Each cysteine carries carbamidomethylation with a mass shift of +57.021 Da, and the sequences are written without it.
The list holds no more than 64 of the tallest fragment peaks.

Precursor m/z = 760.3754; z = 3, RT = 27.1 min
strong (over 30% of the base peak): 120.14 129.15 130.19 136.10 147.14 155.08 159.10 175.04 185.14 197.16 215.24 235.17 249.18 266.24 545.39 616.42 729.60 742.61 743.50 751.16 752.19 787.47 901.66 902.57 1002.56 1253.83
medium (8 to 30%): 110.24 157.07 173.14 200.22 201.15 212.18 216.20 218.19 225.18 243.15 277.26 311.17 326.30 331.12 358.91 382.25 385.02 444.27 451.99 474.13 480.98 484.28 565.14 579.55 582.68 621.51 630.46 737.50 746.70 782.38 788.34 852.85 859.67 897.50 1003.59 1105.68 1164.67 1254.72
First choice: KTVSTISNAM(ox)DISQPNNWTR (prob. 0.90)
PTMs: oxidation on M10; Chemical formula: C95H155N29O34S; Calculated mass: 2278.1012 Da; Intensity explained: 25%; Bond coverage: 7 of 19; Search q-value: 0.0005; Protein match: Threonine synthase (thrC, P57289); Precursor neutral mass: 2278.104 Da
Explained peaks: {"immonium W": 159.10, "y1": 175.04, "b2-H2O": 212.18, "b3-H2O": 311.17, "y3-H2O": 444.27, "b9++": 451.99, "b11++": 582.68, "b6": 630.46, "y6": 787.47, "y6 iso1": 788.34, "b16++": 852.85, "y7-H2O": 897.50, "y8": 1002.56, "y8 iso1": 1003.59, "b11": 1164.67}

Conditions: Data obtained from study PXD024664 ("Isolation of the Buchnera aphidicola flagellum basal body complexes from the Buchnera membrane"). The sample was prepared from Buchnera aphidicola str. APS (Acyrthosiphon pisum). Buchnera cells isolated from pea aphids, lysed (lysozyme, EDTA, Triton, DNase), pH 10, 5000g spins, 30,000g pellet in TET buffer; SDS-PAGE bands excised; C18 nanoLC-MS/MS on Orbitrap Fusion, HCD; SEQUEST/Proteome Discoverer. Proteins were proteolysed with trypsin. Instrument: Orbitrap Fusion. MS2 resolution: low (0.5 m/z tolerance).